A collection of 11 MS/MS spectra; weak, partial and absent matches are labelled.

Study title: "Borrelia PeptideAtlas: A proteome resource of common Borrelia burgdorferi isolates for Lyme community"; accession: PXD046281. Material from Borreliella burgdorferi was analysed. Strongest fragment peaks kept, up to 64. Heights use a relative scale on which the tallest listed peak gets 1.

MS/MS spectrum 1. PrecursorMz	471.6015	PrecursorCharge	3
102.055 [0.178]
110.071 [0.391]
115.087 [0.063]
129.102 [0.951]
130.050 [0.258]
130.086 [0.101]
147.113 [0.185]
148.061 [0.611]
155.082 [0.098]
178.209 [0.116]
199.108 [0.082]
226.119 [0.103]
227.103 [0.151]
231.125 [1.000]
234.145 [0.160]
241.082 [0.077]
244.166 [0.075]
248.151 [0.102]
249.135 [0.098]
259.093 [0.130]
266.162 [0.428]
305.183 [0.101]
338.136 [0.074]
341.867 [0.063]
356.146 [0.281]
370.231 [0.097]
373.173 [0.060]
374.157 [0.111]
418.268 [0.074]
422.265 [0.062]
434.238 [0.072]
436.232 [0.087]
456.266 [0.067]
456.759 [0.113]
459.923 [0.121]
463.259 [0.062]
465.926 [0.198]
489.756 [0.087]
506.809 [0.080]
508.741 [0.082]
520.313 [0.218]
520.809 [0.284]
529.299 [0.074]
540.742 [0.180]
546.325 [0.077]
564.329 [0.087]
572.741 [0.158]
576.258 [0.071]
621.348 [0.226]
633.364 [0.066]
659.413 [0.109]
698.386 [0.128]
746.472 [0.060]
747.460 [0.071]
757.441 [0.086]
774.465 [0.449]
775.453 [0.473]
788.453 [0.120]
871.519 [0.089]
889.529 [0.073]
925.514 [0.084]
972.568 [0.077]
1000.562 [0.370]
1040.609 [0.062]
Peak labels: no assignments
Sequence: no peptide assigned

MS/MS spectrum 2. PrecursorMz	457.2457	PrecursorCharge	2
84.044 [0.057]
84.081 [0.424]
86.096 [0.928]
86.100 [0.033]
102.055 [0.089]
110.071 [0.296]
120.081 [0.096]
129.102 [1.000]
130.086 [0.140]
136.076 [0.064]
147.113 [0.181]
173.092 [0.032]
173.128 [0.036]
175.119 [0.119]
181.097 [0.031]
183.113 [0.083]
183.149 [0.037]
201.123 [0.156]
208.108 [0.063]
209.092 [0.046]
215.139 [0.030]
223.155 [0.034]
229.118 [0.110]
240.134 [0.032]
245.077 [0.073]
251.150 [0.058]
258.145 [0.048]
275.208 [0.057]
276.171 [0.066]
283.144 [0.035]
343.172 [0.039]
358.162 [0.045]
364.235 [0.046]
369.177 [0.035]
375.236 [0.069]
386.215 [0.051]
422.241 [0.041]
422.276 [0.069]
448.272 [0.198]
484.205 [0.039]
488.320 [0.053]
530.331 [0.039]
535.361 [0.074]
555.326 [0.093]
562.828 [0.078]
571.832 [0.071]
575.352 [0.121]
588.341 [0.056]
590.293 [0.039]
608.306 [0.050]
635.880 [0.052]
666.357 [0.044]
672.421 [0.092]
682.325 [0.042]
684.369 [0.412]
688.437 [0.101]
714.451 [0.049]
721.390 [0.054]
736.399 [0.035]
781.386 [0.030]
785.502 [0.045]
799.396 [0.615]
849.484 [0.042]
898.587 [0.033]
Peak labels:
- 129.102: y1-18
- 86.096: imm. L/I
- 799.396: y6
- 84.081: imm. K-17
- 684.369: y5
- 147.113: y1
- 201.123: a2
- 130.086: y1-17
- 229.118: b2
- 120.081: imm. F
- 422.276: y3
- 275.208: y2
Sequence: IN(+0.98)FN(+0.98)FKK selected as M+1 - very strong
PTMs: deamidation on N2 and deamidation on N4
Molecular formula: C44H65N9O12
Cleavages seen: 5 of 6

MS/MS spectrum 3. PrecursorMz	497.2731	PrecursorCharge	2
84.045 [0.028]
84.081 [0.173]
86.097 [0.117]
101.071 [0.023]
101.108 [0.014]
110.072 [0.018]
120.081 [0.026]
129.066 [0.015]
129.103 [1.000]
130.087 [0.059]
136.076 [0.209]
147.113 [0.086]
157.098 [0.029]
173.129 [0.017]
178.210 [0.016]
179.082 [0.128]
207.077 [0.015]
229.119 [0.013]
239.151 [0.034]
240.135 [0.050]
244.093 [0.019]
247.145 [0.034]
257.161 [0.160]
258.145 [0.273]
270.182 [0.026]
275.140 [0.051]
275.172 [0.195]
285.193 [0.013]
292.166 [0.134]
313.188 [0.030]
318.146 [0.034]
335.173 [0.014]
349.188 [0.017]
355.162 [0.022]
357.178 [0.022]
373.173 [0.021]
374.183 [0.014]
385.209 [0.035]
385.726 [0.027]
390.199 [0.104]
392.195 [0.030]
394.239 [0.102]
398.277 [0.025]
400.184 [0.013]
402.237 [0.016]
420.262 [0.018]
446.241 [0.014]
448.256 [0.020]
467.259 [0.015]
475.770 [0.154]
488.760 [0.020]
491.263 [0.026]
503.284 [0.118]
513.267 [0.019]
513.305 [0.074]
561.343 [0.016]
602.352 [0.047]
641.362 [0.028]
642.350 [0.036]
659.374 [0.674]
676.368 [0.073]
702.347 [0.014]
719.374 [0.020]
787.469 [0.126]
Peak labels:
- 129.103: y1-18
- 659.374: y6
- 258.145: y2-17
- 136.076: imm. Y
- 275.172: y2
- 84.081: imm. K-17
- 257.161: y2-18
- 787.469: y7
- 503.284: y4
- 86.097: imm. L/I
- 390.199: y3
- 394.239: y7^2
- 147.113: y1
- 130.087: y1-17
- 602.352: y5
- 642.350: y6-17
- 385.209: internal-GVID
- 157.098: internal-GV
- 641.362: y6-18
- 84.045: imm. Q-17
- 385.726: y7-17^2
- 270.182: internal-GVI
- 398.277: internal-KGVI
- 101.071: imm. Q
- 357.178: internal-IDQ
- 244.093: internal-DQ
- 101.108: imm. K
- 285.193: internal-KGV
- 229.119: internal-ID
Sequence: (+42.01)-YKGVIDQK selected as M+1 - strong
PTMs: acetylation on the N-terminus
Molecular formula: C45H73N11O14
Cleavages seen: 7 of 7

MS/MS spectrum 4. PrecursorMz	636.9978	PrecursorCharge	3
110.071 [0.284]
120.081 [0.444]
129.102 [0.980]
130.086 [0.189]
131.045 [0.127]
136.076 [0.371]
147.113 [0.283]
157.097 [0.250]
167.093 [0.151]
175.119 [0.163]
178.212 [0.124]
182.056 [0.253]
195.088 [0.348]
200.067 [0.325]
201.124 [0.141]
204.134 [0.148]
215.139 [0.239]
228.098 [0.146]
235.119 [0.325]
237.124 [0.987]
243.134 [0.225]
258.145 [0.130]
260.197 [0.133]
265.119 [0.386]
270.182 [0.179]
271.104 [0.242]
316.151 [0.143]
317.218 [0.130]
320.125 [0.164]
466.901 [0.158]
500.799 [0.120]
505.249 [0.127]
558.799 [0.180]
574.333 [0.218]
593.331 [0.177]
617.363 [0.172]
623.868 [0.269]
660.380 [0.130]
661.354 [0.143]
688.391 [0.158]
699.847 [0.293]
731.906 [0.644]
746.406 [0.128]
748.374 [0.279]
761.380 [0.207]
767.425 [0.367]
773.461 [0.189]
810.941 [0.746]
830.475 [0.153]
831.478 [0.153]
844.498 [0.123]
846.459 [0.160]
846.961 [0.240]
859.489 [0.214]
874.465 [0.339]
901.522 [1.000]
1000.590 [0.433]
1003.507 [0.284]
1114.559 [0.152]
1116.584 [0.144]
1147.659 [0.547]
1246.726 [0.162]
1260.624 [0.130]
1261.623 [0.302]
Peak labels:
- 901.522: y8
- 810.941: y15^2
- 731.906: y13^2
- 1147.659: y10
- 120.081: imm. F
- 1000.590: y9
- 767.425: y14^2
- 623.868: y11^2
- 846.961: y16^2 13C
- 574.333: y10^2
- 773.461: y6
- 175.119: y1
- 1246.726: y11
- 846.459: y16^2
- 688.391: y12^2
- 316.151: internal-SEV
- 660.380: y5
- 844.498: y7
- 500.799: y9^2
Sequence: (+42.01)-SSASASEVFVGALKDNKR selected as M+1 - very strong
PTMs: acetylation on the N-terminus
Molecular formula: C81H134N24O29
Cleavages seen: 13 of 17

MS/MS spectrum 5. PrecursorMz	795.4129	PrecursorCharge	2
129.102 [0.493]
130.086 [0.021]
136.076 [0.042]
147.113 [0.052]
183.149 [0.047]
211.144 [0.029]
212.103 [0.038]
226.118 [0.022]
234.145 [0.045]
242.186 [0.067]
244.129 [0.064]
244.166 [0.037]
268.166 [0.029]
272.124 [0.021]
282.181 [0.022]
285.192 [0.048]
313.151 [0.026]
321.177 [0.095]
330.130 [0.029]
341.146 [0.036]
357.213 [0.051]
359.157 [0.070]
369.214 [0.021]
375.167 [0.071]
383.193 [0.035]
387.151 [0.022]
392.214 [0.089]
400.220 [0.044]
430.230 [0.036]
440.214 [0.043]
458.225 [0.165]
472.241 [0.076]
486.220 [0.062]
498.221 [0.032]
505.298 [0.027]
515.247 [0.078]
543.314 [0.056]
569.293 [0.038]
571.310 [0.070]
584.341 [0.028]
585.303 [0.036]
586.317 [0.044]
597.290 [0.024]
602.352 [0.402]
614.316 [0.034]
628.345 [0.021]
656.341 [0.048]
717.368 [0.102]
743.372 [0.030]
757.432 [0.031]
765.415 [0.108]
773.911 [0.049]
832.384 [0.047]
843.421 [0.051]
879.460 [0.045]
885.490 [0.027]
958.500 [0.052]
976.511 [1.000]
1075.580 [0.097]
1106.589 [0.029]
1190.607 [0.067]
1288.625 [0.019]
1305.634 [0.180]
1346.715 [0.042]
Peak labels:
- 976.511: y9
- 129.102: y1-18
- 602.352: y6
- 1305.634: y12
- 458.225: internal-KDDV
- 765.415: y7
- 717.368: y13^2
- 1075.580: y10
- 321.177: y3
- 392.214: y4
- 375.167: internal-PNY
- 359.157: internal-KDD
- 1190.607: y11
- 244.129: internal-KD
- 958.500: y9-18
- 147.113: y1
- 656.341: internal-PNYPLA
- 183.149: internal-PL-28
- 879.460: y8
- 234.145: y2
- 136.076: imm. Y
- 212.103: internal-PN
- 585.303: internal-PNYPL
- 330.130: internal-DDV
- 211.144: internal-PL
- 584.341: y6-18
- 505.298: y5
- 282.181: internal-PLA
- 130.086: y1-17
- 369.214: internal-PLAS
Sequence: (+42.01)-IKDDVPNYPLASSK selected as M+1 - strong
PTMs: acetylation on the N-terminus
Molecular formula: C71H113N17O24
Cleavages seen: 13 of 13

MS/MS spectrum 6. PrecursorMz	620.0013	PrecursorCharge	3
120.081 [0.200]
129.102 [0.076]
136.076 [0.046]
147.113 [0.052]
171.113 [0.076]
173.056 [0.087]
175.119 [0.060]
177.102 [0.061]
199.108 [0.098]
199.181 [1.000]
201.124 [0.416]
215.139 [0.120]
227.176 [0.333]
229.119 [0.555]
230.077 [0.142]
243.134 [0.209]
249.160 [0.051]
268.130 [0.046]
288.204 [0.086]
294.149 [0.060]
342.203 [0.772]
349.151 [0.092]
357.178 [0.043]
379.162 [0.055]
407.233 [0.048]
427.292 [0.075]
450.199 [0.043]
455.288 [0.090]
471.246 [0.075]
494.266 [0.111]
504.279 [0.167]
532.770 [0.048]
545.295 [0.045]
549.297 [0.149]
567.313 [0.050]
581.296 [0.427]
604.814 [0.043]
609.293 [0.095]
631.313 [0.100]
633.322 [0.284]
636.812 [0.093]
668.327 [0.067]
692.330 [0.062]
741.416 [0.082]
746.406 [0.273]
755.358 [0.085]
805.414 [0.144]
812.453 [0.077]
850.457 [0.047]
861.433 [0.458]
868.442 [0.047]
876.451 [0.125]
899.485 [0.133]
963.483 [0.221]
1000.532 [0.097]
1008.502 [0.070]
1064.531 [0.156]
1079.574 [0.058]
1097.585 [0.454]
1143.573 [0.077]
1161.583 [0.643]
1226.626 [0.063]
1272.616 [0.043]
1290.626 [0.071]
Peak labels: no assignments
Sequence: no reliable match

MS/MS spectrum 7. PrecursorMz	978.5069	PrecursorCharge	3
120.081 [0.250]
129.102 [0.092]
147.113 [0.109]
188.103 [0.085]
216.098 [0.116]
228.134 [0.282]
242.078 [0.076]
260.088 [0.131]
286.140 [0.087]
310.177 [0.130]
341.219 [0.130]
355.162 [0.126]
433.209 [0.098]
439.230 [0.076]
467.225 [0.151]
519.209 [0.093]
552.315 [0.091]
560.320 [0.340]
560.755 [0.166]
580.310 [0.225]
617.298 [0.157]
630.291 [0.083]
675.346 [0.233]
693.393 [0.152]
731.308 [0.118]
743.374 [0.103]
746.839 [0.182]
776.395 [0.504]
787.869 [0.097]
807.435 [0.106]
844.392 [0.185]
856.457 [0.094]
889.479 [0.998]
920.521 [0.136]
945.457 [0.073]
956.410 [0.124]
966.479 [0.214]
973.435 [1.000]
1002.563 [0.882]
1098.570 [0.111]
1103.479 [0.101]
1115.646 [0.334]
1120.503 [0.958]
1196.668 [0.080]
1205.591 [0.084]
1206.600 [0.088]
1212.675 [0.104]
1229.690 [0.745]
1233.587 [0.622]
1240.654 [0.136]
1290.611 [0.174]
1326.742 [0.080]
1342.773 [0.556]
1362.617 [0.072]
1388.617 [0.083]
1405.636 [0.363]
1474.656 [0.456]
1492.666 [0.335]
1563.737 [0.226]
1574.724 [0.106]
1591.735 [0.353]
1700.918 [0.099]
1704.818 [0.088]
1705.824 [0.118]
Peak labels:
- 973.435: b8
- 889.479: y7
- 1120.503: b9
- 1002.563: y8
- 1229.690: y10
- 1233.587: b10
- 1342.773: y11
- 776.395: y6
- 1474.656: b13-18
- 1405.636: b12
- 1591.735: b14
- 560.320: y4
- 1492.666: b13
- 1115.646: y9
- 228.134: internal-LN
- 120.081: imm. F
- 675.346: y5
- 1563.737: a14
- 966.479: b17^2
- 844.392: b7
- 746.839: b13^2
- 1290.611: b11
- 560.755: b9^2
- 617.298: b10^2
- 467.225: internal-ITDH
- 260.088: internal-GDS
- 310.177: y2
- 341.219: internal-LNL
- 956.410: b8-17
- 1705.824: b15 13C
- 731.308: b6
- 147.113: y1
- 1574.724: b14-17
- 1212.675: y10-17
- 1103.479: b9-17
- 1700.918: y15
- 433.209: internal-FLGD
- 787.869: b14-17^2
- 129.102: y1-18
- 1704.818: b15
- 1206.600: a10 13C
- 286.140: internal-LGD
- 1205.591: a10
- 1388.617: b12-17
- 242.078: internal-GDS-18
Sequence: (+42.01)-SSN(+0.98)NERLEFLGDSVLNLIITDHLYK - moderate / (+42.01)-SSNN(+0.98)ERLEFLGDSVLNLIITDHLYK - very weak
Localization is not certain.

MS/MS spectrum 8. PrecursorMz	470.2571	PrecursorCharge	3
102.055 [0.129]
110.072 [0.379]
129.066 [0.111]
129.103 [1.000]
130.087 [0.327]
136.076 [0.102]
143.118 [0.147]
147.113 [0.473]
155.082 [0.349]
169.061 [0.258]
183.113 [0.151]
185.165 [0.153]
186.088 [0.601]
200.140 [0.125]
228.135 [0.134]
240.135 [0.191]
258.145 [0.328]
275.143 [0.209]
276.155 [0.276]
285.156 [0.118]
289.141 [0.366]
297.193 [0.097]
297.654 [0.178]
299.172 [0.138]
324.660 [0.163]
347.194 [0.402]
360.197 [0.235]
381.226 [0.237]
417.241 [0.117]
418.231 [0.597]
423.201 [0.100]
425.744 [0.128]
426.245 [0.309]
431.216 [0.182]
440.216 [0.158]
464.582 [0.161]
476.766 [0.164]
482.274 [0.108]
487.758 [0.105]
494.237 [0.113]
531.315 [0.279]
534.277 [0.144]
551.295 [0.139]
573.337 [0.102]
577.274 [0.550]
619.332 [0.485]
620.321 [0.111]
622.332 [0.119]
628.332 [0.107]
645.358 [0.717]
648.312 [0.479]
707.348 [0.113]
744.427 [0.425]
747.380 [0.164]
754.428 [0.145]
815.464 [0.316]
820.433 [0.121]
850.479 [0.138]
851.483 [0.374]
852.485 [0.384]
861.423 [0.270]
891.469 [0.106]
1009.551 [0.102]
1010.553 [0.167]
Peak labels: no assignments
Sequence: unknown

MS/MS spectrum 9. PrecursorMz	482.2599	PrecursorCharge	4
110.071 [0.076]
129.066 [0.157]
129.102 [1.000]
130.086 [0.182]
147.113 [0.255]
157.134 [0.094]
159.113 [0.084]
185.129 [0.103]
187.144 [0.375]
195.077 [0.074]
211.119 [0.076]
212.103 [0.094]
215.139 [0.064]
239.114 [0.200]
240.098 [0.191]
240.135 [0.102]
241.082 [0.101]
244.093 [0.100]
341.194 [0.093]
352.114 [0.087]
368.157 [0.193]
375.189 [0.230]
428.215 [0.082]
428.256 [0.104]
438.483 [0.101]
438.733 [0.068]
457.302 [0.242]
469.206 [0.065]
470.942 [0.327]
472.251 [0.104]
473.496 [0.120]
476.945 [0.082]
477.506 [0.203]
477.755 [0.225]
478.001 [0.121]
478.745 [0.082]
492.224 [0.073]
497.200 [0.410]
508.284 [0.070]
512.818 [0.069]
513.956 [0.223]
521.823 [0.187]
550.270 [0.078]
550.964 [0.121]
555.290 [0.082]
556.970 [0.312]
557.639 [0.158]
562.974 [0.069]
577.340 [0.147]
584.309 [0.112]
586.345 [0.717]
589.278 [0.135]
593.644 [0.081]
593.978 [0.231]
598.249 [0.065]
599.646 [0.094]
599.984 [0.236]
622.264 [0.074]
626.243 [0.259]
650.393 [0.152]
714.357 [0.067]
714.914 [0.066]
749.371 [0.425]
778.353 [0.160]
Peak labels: no assignments
Sequence: no reliable match

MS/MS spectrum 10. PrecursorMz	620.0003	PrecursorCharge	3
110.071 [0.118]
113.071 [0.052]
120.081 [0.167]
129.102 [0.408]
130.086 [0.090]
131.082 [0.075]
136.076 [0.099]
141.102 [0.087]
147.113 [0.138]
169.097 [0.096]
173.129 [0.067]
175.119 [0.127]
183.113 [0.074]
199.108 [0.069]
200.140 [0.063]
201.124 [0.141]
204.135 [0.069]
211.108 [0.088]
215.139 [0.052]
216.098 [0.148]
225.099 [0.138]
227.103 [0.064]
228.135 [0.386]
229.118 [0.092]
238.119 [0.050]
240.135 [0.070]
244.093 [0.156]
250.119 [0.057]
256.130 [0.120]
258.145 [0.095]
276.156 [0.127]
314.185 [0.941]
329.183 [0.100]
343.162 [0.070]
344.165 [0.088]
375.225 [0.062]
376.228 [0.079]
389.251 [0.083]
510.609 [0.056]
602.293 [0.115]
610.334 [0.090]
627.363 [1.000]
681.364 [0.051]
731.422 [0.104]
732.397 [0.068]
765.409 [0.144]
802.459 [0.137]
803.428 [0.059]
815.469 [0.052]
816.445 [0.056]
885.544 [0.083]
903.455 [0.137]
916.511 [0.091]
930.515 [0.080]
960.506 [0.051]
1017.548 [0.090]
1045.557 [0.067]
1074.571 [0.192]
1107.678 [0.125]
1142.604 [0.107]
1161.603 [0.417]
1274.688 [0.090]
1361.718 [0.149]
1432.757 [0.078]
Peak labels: no assignments
Sequence: no peptide assigned

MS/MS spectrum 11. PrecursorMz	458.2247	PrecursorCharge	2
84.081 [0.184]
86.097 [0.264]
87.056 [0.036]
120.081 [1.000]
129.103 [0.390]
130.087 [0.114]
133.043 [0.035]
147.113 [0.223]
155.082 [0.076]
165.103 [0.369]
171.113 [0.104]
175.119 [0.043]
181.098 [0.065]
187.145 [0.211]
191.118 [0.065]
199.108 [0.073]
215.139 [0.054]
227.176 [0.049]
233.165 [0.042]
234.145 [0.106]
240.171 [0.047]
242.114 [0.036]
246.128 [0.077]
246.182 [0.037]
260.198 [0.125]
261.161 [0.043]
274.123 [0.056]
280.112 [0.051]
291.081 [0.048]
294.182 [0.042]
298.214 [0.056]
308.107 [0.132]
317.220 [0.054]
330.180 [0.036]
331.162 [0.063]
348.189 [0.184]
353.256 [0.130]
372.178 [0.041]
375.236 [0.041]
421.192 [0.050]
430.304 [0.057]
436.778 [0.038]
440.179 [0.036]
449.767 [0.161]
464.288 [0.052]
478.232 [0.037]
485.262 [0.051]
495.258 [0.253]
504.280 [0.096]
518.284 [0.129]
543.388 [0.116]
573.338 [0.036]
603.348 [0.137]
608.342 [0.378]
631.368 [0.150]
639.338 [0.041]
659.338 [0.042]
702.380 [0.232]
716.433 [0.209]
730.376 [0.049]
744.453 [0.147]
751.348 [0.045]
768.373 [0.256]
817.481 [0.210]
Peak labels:
- 120.081: imm. F
- 129.103: y1-18
- 608.342: y5
- 86.097: imm. L/I
- 768.373: y6
- 495.258: y4
- 147.113: y1
- 84.081: imm. K-17
- 348.189: y3
- 308.107: b2
- 130.087: y1-17
- 234.145: y2
- 246.128: internal-C(+57.02)L-28
- 331.162: y3-17
- 274.123: internal-C(+57.02)L
- 280.112: a2
- 421.192: b3
- 261.161: internal-LF
- 233.165: internal-LF-28
- 478.232: y4-17
- 87.056: imm. N
- 330.180: y3-18
- 133.043: imm. C(cam)
Sequence: FC(+57.02)LFNSK - very strong
PTMs: carbamidomethylation on C2
Molecular formula: C42H62N10O11S
Precursor error: +3.1 ppm
Cleavages seen: 6 of 6